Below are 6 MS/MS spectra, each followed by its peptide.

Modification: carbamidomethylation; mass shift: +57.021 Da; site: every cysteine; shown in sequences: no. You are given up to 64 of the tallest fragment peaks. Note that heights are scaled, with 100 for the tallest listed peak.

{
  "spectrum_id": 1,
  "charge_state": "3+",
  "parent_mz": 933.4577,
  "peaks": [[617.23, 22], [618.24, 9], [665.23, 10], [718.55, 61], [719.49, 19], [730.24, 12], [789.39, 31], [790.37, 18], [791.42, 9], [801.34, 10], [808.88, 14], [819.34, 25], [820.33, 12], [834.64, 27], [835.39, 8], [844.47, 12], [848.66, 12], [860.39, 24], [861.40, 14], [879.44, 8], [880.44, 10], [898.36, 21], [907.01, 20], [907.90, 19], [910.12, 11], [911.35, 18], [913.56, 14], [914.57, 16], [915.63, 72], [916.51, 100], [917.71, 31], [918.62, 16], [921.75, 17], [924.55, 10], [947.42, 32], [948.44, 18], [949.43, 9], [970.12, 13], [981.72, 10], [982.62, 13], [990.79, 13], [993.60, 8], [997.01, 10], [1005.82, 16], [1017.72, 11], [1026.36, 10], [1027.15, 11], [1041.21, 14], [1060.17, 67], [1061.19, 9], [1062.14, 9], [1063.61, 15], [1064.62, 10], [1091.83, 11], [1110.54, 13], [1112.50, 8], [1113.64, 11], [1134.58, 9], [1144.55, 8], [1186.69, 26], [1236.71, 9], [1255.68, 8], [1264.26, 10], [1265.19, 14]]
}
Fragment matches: y5 617.23, y7 +AT 789.39, y8 +A 860.39, y11 +NGL 1144.55, y20^2 990.79, b9 819.34, b11 +GA 947.42, b20^2 913.56, b21^2 +L 970.12, b23^2 +AA 1041.21, b24^2 +T 1091.83, b27^2 +CQG 1264.26, b9-H2O 801.34, y21^2 or b12-H2O 1026.36, y5 13C 618.24, y7 13C 790.37, b9 13C 820.33, y8 13C 861.40, b11 13C 948.44
Rank 1: DGSGSCLAAGAPPLSVTLNGLAATCQGPR (0.90)
Precursor neutral mass: 2797.351 Da

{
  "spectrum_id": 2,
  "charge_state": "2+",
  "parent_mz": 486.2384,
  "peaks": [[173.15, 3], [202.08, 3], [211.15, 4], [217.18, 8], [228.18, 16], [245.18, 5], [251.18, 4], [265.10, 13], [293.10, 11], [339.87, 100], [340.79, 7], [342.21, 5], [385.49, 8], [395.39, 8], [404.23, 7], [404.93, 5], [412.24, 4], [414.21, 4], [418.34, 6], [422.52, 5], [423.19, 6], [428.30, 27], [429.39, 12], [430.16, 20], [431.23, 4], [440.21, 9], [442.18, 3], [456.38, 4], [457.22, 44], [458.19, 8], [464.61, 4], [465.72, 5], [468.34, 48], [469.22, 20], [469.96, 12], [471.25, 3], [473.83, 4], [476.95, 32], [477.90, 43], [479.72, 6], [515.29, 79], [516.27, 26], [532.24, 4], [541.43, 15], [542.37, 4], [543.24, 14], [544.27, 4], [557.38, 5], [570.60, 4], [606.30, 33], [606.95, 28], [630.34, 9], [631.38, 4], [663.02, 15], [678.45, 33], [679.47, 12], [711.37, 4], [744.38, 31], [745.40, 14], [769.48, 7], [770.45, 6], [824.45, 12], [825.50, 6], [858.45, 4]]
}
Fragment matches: y3 +GWR 418.34, y4 +P 515.29, y5 +D 630.34, y6 +N 744.38, y7 +N 858.45, b2 +LN 228.18, b3 +N 342.21, b4 +D 457.22, b2-NH3 211.15, b4-NH3 440.21, precursor-H2O^2 476.95, b4 13C 458.19, y4 13C 516.27, y5 13C 631.38, y6 13C 745.40
Rank 1: LNNDPGWR (0.99)
Precursor neutral mass: 970.462 Da

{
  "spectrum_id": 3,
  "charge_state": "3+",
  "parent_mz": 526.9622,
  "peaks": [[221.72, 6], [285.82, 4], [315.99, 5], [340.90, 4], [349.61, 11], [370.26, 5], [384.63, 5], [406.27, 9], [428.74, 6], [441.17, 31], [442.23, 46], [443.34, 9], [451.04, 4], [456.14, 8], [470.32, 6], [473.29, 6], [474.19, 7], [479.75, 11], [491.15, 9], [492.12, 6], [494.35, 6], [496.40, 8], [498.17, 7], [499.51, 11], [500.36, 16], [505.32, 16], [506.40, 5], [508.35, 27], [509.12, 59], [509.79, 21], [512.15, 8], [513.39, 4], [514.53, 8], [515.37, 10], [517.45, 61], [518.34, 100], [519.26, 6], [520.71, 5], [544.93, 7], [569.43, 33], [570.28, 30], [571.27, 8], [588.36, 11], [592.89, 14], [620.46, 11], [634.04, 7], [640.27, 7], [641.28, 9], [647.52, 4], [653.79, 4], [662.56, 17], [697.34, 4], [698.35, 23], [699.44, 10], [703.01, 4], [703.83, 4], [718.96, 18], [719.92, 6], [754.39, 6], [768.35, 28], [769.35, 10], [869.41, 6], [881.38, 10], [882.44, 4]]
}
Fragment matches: y4 442.23, y6 +QQ 698.35, y7^2 +L 406.27, y9^2 +GA 470.32, y14^2 634.04, y15^2 +G 662.56, y16^2 +L 718.96, y17^2 +A 754.39, b5 370.26, b7 +AA 512.15, b9 +GA 640.27, b10 +G 697.34, b11 +A 768.35, b11^2 384.63, b12 +L 881.38, b13^2 +Q 505.32, b14^2 +Q 569.43, b17^2 +PGL 703.01, b13-H2O^2 496.40, y6^2 or b10^2 349.61, b6 or b12^2 441.17, y4 13C 443.34, y6 13C 699.44, b11 13C 769.35
Rank 1: AALGGAAGAGALQQPGLR (0.99)
Precursor neutral mass: 1577.865 Da

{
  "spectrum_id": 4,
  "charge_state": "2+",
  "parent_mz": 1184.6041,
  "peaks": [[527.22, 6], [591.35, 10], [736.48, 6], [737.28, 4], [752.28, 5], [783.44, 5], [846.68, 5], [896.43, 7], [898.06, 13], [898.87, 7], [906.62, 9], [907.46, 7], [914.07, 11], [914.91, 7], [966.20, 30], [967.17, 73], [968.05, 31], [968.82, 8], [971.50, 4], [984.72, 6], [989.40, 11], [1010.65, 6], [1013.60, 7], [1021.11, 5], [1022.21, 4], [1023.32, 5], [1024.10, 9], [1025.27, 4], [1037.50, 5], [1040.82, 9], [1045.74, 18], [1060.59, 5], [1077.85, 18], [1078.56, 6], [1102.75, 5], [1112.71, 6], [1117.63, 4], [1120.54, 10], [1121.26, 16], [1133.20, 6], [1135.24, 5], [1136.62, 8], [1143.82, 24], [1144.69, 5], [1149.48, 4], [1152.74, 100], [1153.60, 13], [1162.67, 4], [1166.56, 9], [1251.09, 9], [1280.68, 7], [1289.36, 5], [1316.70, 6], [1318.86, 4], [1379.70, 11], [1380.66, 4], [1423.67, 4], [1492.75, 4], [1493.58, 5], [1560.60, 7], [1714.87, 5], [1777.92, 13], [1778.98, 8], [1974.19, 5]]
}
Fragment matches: y5 591.35, y12 1379.70, y13 +L 1492.75, y19^2 1077.85, b9 989.40, b10 +A 1060.59, b12 +QQ 1316.70, b16 1777.92, b18 +PV 1974.19, y10-H2O 1162.67, b9-H2O 971.50, y12 13C 1380.66, b16 13C 1778.98
Rank 1: ITPEINAHLAQQM[+15.9949]SNLPVM[+15.9949]TK (0.90)
Precursor neutral mass: 2367.194 Da

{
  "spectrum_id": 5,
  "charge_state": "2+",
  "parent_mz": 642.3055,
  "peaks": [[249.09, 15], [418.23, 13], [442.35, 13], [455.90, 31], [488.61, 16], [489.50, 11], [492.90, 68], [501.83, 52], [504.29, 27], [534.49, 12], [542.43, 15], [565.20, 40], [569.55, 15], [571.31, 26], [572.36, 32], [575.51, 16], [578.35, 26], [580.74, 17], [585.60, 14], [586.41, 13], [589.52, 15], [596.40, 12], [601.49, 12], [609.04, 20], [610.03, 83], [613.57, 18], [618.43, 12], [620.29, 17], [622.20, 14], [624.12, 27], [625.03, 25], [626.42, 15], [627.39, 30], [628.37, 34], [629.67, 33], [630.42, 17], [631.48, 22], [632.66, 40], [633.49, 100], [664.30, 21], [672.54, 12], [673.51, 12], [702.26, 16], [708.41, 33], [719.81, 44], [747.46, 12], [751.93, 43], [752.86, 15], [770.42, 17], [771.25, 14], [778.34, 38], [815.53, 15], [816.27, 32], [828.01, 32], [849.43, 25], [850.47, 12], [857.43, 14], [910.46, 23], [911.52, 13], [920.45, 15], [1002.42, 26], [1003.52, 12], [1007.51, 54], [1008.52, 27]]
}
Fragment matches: y4 418.23, y5 +M[+15.9949] 565.20, y6 +V 664.30, y7 +N 778.34, y8 +A 849.43, y9 +A 920.45, y10 +S 1007.51, y10^2 504.29, b6 620.29, a2 249.09, precursor-H2O^2 633.49, y8 13C 850.47, y10 13C 1008.52
Rank 1: LYSAANVM[+15.9949]AGDR (0.99)
Precursor neutral mass: 1282.596 Da

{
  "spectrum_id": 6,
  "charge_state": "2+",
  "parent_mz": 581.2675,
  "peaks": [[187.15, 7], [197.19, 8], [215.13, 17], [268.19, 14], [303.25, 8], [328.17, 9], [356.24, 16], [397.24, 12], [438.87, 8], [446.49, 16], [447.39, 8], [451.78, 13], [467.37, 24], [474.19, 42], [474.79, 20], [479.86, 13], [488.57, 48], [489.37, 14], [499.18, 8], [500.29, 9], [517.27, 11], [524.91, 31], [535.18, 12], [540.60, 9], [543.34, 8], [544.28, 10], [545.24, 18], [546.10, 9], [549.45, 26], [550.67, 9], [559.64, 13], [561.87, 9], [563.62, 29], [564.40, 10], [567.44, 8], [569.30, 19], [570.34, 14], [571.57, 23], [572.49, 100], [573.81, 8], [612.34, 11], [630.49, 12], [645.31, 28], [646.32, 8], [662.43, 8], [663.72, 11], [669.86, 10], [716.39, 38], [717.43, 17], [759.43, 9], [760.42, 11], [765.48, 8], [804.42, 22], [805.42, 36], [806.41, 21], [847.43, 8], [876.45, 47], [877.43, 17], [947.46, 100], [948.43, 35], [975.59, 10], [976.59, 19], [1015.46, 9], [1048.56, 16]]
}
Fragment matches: y3 +YSK 397.24, y4 +M[+15.9949] 544.28, y5 +T 645.31, y6 +A 716.39, y7 +C 876.45, y7^2 438.87, y8 +A 947.46, y8^2 474.19, y9 +T 1048.56, y9^2 524.91, b2 +IT 215.13, b5 +ACA 517.27, b7 +TM[+15.9949] 765.48, b9 +YS 1015.46, b2-H2O 197.19, b3-H2O 268.19, a2 187.15, precursor-H2O^2 572.49, y5 13C 646.32, y6 13C 717.43, y7 13C 877.43, y8 13C 948.43
Rank 1: ITACATM[+15.9949]YSK (0.99)
Precursor neutral mass: 1160.520 Da

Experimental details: Sample origin: Chlamydomonas reinhardtii. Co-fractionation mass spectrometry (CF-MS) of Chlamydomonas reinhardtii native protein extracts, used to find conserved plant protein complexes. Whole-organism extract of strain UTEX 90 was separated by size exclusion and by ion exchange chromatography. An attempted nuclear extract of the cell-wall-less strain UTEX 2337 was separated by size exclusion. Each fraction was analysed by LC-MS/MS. The protein sample was treated with trypsin for digestion. MS2 resolution: low (0.5 m/z tolerance).